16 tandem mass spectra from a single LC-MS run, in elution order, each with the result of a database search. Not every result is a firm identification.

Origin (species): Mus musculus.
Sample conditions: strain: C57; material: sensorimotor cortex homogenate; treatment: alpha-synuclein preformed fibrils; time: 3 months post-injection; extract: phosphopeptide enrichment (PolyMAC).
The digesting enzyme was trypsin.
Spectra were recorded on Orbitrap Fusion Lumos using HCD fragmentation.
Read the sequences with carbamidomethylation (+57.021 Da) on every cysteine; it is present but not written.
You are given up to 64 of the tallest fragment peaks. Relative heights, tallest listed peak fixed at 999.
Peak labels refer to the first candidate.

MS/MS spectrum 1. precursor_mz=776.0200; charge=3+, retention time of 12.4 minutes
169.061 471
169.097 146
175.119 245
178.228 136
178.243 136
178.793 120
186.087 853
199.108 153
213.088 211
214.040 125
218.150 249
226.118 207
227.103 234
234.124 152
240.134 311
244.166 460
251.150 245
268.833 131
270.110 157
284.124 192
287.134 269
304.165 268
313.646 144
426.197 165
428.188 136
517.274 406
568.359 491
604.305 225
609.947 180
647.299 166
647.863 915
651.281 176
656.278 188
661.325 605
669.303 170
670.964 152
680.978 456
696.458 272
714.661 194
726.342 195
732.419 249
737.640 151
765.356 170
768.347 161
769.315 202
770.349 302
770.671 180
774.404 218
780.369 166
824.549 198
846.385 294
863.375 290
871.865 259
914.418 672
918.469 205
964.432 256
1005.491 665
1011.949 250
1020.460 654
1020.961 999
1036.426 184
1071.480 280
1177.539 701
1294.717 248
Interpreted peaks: 175.119 = y1+ +R, 517.274 = y5+, 604.305 = y6+ +S, 661.325 = y7+ +G, 774.404 = y8+ +L, 918.469 = y10+ +GS, 1005.491 = y11+ +S, 1177.539 = y13+ +GD, 914.418 = y18++, 1020.460 = y20++ +PN[+0.9840], 186.087 = b2+ +GQ, 287.134 = b3+ +T, 1011.949 = y20-NH3++, 169.061 = b2-NH3+, 270.110 = b3-NH3+, 770.349 = p-NH3+++, 1020.961 = y20++ iso1
Top candidate: GQTPN[+0.9840]HNQRDGDSGSLGSPSASR (prob. 0.65); alternatively GQTPNHN[+0.9840]QRDGDSGSLGSPSASR (prob. 0.15); alternatively GQTPNHNQ[+0.9840]RDGDSGSLGSPSASR (prob. 0.05)

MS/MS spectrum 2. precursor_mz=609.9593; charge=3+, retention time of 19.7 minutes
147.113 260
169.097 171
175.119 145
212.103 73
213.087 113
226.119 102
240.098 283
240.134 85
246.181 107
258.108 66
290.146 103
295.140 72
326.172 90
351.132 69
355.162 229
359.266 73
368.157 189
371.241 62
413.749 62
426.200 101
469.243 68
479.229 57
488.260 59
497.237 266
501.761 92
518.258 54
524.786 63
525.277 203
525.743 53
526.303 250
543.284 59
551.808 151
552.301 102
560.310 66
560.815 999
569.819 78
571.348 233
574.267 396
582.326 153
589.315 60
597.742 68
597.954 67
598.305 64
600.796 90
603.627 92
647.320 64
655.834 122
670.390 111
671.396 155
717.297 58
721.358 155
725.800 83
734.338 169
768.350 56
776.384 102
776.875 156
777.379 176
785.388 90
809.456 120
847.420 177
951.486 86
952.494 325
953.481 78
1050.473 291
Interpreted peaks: 147.113 = y1+ +K, 246.181 = y2+ +V, 359.266 = y3+ +I, 571.348 = y5+ +PD, 809.456 = y7+ +HT, 655.834 = y11++, 721.358 = y12++ +M, 785.388 = y13++ +Q, 258.108 = b2+ +EQ, 524.786 = y9-H2O++, 525.277 = y9-NH3++, 589.315 = y10-H2O++, 647.320 = y11-NH3++, 776.384 = y13-H2O++, 776.875 = y13-NH3++, 240.098 = b2-H2O+, 368.157 = b3-H2O+, 725.800 = b12-H2O++, 603.627 = p-H2O+++, 326.172 = internal-PDI, 777.379 = y13-NH3++ iso1
Top candidate: EQQMDEKEHTPDIVK at M+1 (prob. 0.99)
Formula: C76H123N21O29S
Cleavages seen: 8 of 14

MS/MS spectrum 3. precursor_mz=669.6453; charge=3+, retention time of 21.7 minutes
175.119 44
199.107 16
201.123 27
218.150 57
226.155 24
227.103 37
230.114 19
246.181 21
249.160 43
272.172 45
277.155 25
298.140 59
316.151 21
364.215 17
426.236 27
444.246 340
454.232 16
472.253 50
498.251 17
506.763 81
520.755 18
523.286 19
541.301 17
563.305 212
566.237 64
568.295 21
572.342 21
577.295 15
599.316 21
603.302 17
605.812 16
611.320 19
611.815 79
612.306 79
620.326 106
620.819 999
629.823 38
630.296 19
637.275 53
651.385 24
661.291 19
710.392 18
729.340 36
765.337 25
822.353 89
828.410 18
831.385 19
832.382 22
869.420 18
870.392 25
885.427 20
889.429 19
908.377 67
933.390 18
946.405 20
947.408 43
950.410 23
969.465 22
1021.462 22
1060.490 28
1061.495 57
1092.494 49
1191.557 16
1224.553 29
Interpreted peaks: 175.119 = y1+ +R, 566.237 = y5+, 637.275 = y6+ +A, 765.337 = y7+ +Q, 822.353 = y8+ +G, 950.410 = y9+ +Q, 729.340 = b7+, 828.410 = b8+ +V, 885.427 = b9+ +G, 933.390 = y9-NH3+
Top candidate: DGN[+0.9840]KVDVVGATQGQAGSCSR (prob. 0.80)

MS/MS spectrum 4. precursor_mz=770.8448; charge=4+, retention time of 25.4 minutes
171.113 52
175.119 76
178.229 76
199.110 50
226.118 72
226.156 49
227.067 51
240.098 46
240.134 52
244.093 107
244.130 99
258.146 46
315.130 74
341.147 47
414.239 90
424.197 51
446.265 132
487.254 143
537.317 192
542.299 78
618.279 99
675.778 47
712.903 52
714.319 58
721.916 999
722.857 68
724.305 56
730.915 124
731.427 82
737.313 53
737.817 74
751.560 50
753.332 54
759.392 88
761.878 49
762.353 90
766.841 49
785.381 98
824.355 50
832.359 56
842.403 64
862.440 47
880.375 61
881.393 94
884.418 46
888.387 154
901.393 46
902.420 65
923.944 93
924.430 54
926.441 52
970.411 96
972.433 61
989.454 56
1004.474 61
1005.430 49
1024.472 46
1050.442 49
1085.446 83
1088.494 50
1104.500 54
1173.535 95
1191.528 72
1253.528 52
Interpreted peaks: 714.319 = y7+, 244.130 = b2+ +KD, 414.239 = b4+ +AV, 542.299 = b5+ +Q, 785.381 = b7+ +QD, 842.403 = b8+ +G, 1104.500 = b10+ +FN[+0.9840], 1191.528 = b11+ +S, 424.197 = y4-H2O+, 753.332 = y8-H2O+, 737.313 = y14-NH3++, 880.375 = y17-NH3++, 226.118 = b2-H2O+, 199.110 = b4-NH3++, 737.817 = y14-NH3++ iso1
Top candidate: KDAVQQDGFN[+0.9840]SLNTAHTTENHGTGNHSAQ (prob. 0.60); alternatively KDAVQQDGFNSLNTAHTTEN[+0.9840]HGTGNHSAQ (prob. 0.25)

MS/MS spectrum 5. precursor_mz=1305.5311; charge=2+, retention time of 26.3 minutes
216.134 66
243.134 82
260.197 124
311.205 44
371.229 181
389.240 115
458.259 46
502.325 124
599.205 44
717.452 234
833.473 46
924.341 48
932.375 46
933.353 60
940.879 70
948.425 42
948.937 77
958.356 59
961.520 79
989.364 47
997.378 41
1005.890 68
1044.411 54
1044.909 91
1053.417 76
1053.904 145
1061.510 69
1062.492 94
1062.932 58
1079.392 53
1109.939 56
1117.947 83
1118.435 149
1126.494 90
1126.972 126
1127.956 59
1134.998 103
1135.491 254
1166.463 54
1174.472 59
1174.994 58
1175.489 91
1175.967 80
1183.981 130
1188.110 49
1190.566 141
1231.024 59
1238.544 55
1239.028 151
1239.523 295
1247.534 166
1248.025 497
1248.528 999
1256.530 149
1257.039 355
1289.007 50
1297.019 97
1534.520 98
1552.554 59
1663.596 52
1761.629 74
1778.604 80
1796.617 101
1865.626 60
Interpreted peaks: 260.197 = y2+ +LK, 389.240 = y3+ +E, 502.325 = y4+ +I, 717.452 = y6+ +SK, 961.520 = y8+ +ED, 1183.981 = y20++, 1534.520 = b13+, 371.229 = y3-H2O+, 948.425 = y16-H2O++, 948.937 = y16-NH3++, 1134.998 = y20-H3PO4++, 1174.994 = y20-H2O++, 599.205 = b6-H3PO4+, 1005.890 = b18-H3PO4++, 1256.530 = p-H3PO4++, 1297.019 = p-NH3++, 458.259 = internal-SKIE, 1135.491 = y20-H3PO4++ iso1, 1175.489 = y20-H2O++ iso1, 1257.039 = p-H3PO4++ iso1
Top candidate: QN[+0.9840]GS[+79.9663]NDSDRYSDNDEDSKIELK (prob. 0.75)

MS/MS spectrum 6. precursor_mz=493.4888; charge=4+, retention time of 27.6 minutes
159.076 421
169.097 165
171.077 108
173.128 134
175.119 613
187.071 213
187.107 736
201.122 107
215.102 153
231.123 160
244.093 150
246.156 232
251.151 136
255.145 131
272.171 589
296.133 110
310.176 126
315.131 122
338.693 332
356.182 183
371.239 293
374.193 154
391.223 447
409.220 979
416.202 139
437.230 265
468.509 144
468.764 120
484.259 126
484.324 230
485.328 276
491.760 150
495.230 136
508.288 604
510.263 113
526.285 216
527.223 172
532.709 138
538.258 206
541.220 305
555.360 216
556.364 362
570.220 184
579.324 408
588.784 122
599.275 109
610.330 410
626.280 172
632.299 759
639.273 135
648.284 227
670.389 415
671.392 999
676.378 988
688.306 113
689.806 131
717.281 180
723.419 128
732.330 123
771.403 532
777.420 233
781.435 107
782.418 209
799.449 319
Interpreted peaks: 175.119 = y1+ +R, 246.156 = y2+ +A, 409.220 = y3+ +Y, 508.288 = y4+ +V, 579.324 = y5+ +A, 676.378 = y6+ +P, 338.693 = y6++, 777.420 = y7+ +T, 495.230 = b4+, 541.220 = b9++, 648.284 = b11++ +LT, 732.330 = b13++ +PA, 532.709 = b9-NH3++, 639.273 = b11-H2O++, 296.133 = internal-ASH
Top candidate: KHNN[+0.9840]CMASHLTPAVYAR (prob. 0.55); alternatively KHN[+0.9840]NCMASHLTPAVYAR (prob. 0.40)

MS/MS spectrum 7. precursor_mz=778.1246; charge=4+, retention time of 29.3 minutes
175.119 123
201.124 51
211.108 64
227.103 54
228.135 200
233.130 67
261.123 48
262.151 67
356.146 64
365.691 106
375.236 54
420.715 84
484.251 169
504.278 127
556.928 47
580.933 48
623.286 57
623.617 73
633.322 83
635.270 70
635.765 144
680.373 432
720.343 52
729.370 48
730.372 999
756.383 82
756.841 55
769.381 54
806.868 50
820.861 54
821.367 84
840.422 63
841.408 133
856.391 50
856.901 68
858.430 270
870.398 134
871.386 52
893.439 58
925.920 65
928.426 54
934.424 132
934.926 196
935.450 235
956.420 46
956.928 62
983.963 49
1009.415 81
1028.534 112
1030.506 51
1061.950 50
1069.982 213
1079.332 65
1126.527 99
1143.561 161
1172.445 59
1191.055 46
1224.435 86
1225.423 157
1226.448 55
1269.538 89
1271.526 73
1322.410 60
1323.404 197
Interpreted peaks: 175.119 = y1+ +R, 262.151 = y2+ +S, 375.236 = y3+ +I, 504.278 = y4+ +E, 633.322 = y5+ +E, 730.372 = y6+ +P, 365.691 = y6++, 858.430 = y7+ +Q, 1028.534 = y9+ +GI, 228.135 = b2+ +VQ, 756.383 = b7+, 893.439 = b8+ +H, 1030.506 = b9+ +H, 720.343 = b13++, 556.928 = b16+++ +GDG, 870.398 = b17++ +A, 934.424 = b18++ +Q, 623.286 = b18+++, 983.963 = b19++ +V, 840.422 = y7-H2O+, 841.408 = y7-NH3+, 420.715 = y7-H2O++, 211.108 = b2-NH3+, 925.920 = b18-NH3++, 201.124 = internal-IS, 227.103 = internal-PE, 356.146 = internal-PEE, 623.617 = b18+++ iso1, 934.926 = b18++ iso1
Top candidate: VQLGKDN[+0.9840]HHQGSHGDGAQVNGIQPEEISR at M+1 (prob. 0.90)
Formula: C128H202N44O47
Cleavages seen: 17 of 28

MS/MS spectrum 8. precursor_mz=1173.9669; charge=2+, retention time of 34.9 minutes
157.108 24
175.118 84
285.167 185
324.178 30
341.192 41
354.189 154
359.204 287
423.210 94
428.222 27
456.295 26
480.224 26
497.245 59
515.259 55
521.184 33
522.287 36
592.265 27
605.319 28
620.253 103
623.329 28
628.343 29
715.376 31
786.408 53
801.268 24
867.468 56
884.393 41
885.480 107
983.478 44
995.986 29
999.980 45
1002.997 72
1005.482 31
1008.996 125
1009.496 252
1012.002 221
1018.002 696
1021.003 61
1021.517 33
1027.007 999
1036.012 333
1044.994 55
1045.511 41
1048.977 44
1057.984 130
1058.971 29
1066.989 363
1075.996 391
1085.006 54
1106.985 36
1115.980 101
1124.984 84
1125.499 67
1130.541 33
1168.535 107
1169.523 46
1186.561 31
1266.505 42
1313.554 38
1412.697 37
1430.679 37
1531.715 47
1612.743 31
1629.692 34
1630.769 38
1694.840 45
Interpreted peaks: 175.118 = y1+ +R, 359.204 = y3+ +PS, 884.393 = y8+, 1313.554 = y12+, 1629.692 = y15+ +TSQ, 285.167 = b2+ +RQ, 157.108 = y1-H2O+, 341.192 = y3-H2O+, 428.222 = y4-H3PO4+, 515.259 = y5-H3PO4+, 628.343 = y6-H3PO4+, 715.376 = y7-H3PO4+, 786.408 = y8-H3PO4+, 885.480 = y9-H3PO4+, 1430.679 = y14-H3PO4+, 1531.715 = y15-H3PO4+, 354.189 = b3-H3PO4+, 521.184 = b4-H3PO4+, 620.253 = b5-H3PO4+, 801.268 = b6-H2O+, 1266.505 = b11-H3PO4+, 1124.984 = p-H3PO4++
Top candidate: RQS[+79.9663]S[+79.9663]VTSQSQDVASLSS[+79.9663]PSR (prob. 0.95)
Formula: C83H146N29O44P3
Cleavages seen: 6 of 19

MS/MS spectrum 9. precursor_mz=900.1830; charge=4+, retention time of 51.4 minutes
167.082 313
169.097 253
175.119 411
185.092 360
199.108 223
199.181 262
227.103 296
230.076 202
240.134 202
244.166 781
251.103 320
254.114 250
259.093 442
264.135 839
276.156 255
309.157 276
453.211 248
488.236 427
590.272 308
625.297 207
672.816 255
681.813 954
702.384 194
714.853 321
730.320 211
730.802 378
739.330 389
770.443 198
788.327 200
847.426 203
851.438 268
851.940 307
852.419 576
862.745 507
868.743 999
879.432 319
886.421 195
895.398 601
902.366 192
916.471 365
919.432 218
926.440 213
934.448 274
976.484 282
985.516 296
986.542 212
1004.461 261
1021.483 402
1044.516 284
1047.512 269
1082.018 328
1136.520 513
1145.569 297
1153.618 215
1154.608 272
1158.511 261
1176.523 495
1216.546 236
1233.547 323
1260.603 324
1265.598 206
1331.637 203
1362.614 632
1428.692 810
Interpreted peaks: no assignments
Top candidate: unassigned

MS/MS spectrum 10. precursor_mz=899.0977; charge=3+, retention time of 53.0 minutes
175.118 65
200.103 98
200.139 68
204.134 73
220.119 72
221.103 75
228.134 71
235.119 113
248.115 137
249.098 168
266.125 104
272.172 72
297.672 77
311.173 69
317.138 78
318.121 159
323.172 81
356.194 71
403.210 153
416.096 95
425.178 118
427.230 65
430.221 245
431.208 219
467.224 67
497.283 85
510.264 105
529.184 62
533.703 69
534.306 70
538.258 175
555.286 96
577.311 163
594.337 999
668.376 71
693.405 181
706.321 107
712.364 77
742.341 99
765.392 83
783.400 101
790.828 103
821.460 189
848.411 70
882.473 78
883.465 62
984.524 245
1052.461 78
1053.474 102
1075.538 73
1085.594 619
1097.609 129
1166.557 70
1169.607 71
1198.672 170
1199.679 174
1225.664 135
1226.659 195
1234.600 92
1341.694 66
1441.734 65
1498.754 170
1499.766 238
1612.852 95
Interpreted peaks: 175.118 = y1+ +R, 272.172 = y2+ +P, 497.283 = y4+ +PQ, 594.337 = y5+ +P, 297.672 = y5++, 693.405 = y6+ +V, 821.460 = y7+ +Q, 984.524 = y8+ +Y, 1097.609 = y9+ +L, 1225.664 = y11+ +GA, 1441.734 = y13+ +TD, 1498.754 = y14+ +G, 266.125 = b2+ +QH, 577.311 = y5-NH3+, 712.364 = y13-H2O++, 1234.600 = y23-H3PO4++, 248.115 = b2-H2O+, 249.098 = b2-NH3+, 416.096 = b3-NH3+, 529.184 = b4-NH3+, 533.703 = b9-NH3++, 790.828 = b15-NH3++, 200.139 = internal-QV-CO, 228.134 = internal-QV, 323.172 = internal-PPQ, 467.224 = internal-SEHL, 1226.659 = y11+ iso1, 1499.766 = y14+ iso1
Top candidate: QHS[+79.9663]LPSSEHLGTDGALYQVPPQPR at M+1 (prob. 0.85); alternatively QHSLPS[+79.9663]SEHLGTDGALYQVPPQPR at M+1 (prob. 0.10); alternatively QHSLPSS[+79.9663]EHLGTDGALYQVPPQPR at M+1 (prob. 0.05)
Formula: C114H177N34O40P
Cleavages seen: 12 of 23

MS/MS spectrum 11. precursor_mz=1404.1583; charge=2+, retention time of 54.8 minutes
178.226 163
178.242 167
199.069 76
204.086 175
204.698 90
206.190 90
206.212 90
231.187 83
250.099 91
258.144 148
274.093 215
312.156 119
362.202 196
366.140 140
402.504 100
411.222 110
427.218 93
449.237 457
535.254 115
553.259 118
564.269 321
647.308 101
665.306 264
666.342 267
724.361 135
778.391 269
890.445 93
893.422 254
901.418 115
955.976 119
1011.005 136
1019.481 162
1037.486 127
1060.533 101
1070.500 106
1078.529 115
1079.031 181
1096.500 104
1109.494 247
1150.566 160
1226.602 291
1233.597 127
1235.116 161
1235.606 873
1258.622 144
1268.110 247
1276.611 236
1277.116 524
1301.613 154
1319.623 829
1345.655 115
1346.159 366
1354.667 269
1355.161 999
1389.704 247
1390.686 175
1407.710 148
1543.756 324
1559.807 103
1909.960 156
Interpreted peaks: 362.202 = y3+ +SQK, 449.237 = y4+ +S, 564.269 = y5+ +D, 665.306 = y6+ +T, 778.391 = y7+ +I, 893.422 = y8+ +D, 258.144 = b3+ +VGT, 1037.486 = b10+, 1407.710 = b13+ +KEL, 1301.613 = y12-H3PO4+, 1543.756 = y14-H3PO4+, 553.259 = b6-H2O+, 666.342 = b7-H2O+, 890.445 = b9-H2O+, 1019.481 = b10-H2O+, 1276.611 = b12-H2O+, 1389.704 = b13-H2O+, 1390.686 = b13-NH3+, 1354.667 = p-H3PO4++, 427.218 = internal-PTDI, 1355.161 = p-H3PO4++ iso1
Top candidate: VGTPTDIHSEKELPIT[+79.9663]N[+0.9840]DITDSSQK at M+1 (prob. 0.90)
Formula: C115H189N30O49P
Cleavages seen: 9 of 24

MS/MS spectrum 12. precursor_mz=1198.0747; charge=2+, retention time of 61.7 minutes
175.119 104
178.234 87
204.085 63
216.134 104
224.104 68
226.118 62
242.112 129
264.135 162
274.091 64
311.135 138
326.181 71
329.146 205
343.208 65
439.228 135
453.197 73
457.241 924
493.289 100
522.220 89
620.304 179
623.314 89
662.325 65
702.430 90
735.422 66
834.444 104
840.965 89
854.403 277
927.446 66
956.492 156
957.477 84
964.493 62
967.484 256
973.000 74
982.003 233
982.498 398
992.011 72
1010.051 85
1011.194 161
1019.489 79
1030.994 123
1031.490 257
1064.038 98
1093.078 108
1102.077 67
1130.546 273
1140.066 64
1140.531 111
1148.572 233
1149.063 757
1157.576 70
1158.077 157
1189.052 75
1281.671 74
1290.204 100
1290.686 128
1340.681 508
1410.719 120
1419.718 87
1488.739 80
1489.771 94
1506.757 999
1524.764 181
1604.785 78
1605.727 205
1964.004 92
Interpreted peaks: 175.119 = y1+ +R, 343.208 = y3+ +PA, 854.403 = y8+, 967.484 = y9+ +I, 1130.546 = y10+ +Y, 1340.681 = y12+ +PI, 1030.994 = y19++, 662.325 = b7+, 326.181 = y3-NH3+, 1506.757 = y14-H3PO4+, 982.003 = y19-H3PO4++, 956.492 = b10-H3PO4+, 1148.572 = p-H3PO4++, 1189.052 = p-NH3++, 224.104 = internal-PGS-H2O, 242.112 = internal-PGS, 329.146 = internal-PGSS, 457.241 = internal-PGSSK, 982.498 = y19-H3PO4++ iso1, 1031.490 = y19++ iso1
Top candidate: GLYPGSSKPS[+79.9663]PIYISSYSSPAR at M+1 (prob. 0.80); alternatively GLYPGSS[+79.9663]KPSPIYISSYSSPAR at M+1 (prob. 0.05)

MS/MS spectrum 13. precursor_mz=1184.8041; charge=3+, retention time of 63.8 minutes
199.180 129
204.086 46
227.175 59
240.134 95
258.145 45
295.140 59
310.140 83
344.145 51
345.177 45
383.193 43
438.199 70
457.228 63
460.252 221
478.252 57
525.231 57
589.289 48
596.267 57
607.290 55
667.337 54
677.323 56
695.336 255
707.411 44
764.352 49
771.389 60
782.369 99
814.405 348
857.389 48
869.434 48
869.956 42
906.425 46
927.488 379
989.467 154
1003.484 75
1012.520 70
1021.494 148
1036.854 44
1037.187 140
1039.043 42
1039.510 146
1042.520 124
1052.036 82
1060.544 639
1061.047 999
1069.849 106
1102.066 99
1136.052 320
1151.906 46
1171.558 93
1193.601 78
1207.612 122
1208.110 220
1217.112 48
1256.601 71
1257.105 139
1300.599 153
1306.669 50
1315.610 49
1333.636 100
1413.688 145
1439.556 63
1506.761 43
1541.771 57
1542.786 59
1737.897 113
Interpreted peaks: 478.252 = y4+, 607.290 = y5+ +E, 857.389 = y7+ +SY, 1439.556 = y12+, 227.175 = b2+ +LL, 457.228 = b4+ +DD, 771.389 = b7+ +ISN, 258.145 = y2-H2O+, 589.289 = y5-H2O+, 295.140 = y5-H2O++, 199.180 = a2+
Top candidate: LLDDISNGY[+79.9663]DDTEDGGHTLGDCSYSYETTEK at M+2 (prob. 0.15); alternatively LLDDISNGYDDTEDGGHT[+79.9663]LGDCSYSYETTEK at M+2 (prob. 0.15); alternatively LLDDISN[+0.9840]GY[+79.9663]DDTEDGGHTLGDCSYSYETTEK at M+1 (prob. 0.15); alternatively LLDDISNGYDDT[+79.9663]EDGGHTLGDCSYSYETTEK at M+2 (prob. 0.05)

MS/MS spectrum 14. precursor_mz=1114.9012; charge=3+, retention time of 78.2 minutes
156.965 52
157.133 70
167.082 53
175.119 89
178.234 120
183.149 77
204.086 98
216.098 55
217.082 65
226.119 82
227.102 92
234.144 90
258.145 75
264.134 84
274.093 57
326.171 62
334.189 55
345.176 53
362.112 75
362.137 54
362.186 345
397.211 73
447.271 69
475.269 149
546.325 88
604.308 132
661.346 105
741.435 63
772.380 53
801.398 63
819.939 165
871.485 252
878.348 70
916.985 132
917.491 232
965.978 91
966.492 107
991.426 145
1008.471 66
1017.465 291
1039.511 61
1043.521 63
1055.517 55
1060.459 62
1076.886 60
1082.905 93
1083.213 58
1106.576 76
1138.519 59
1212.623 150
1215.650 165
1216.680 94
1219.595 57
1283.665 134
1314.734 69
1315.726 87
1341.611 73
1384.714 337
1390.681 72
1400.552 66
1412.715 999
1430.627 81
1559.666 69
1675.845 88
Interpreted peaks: 546.325 = y5+, 661.346 = y6+ +D, 871.485 = y8+ +PL, 1215.650 = y11+ +SEK, 1314.734 = y12+ +V, 965.978 = y18++, 741.435 = b6+, 1212.623 = b11+, 1283.665 = b12+ +A, 1412.715 = b13+ +E, 258.145 = y2-NH3+, 345.176 = y3-NH3+, 819.939 = y16-H3PO4++, 916.985 = y18-H3PO4++, 1675.845 = b16-H3PO4+, 1055.517 = b20-H2O++, 1390.681 = b26-NH3++, 157.133 = a2+, 1384.714 = a13+, 326.171 = internal-PLD, 362.112 = internal-PPS[+79.9663], 917.491 = y18-H3PO4++ iso1, 1315.726 = y12+ iso1
Top candidate: ALLTWRPTSGEAEPPS[+79.9663]PSAVSEKPLDAISQK (prob. 0.80); alternatively ALLTWRPTSGEAEPPSPS[+79.9663]AVSEKPLDAISQK (prob. 0.10)

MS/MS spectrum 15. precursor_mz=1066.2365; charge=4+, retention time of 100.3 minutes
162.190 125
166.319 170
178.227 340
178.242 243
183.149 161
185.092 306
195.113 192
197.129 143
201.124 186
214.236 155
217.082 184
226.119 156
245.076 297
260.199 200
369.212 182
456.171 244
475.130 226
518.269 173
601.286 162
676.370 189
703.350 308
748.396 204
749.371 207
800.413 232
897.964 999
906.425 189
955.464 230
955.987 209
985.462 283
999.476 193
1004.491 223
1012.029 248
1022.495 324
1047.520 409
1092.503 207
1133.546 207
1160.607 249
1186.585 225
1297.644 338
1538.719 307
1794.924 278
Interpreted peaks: 260.199 = y2+ +LK, 676.370 = y6+, 1047.520 = y9+ +SHF, 1160.607 = y10+ +L, 749.371 = y13++ +AEH, 1794.924 = y16+ +PSL, 897.964 = y16++, 955.464 = y17++ +D, 1012.029 = y18++ +L, 369.212 = internal-PSLA, 456.171 = internal-PDGAD, 475.130 = internal-DEDD
Top candidate: LGTIT[+79.9663]PDGADVYSYDEDDMVLDPSLAEHLSHFGIDMLK at M+2 (prob. 0.35); alternatively LGTITPDGADVYS[+79.9663]YDEDDMVLDPSLAEHLSHFGIDMLK at M+2 (prob. 0.10); alternatively LGT[+79.9663]ITPDGADVYSYDEDDMVLDPSLAEHLSHFGIDMLK at M+2 (prob. 0.05)

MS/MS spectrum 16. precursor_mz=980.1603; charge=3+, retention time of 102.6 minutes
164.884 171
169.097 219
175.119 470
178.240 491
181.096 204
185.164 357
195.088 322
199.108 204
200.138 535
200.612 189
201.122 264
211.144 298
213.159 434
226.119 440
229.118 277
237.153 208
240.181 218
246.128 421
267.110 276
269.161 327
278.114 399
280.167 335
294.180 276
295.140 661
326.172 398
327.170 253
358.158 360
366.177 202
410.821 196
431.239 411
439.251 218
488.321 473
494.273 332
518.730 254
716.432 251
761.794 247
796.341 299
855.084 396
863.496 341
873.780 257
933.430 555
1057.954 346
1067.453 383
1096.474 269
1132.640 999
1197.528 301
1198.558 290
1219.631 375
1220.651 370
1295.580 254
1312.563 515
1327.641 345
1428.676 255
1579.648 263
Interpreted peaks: 175.119 = y1+ +R, 488.321 = y4+ +SIL, 716.432 = y6+ +ID, 863.496 = y7+ +F, 1132.640 = y10+ +PTA, 213.159 = b2+ +VL, 1327.641 = b13+, 1428.676 = b14+ +T, 185.164 = a2+
Top candidate: VLEASPGRPSSMDTPLS[+79.9663]PTAFIDSILR at M+1 (prob. 0.80)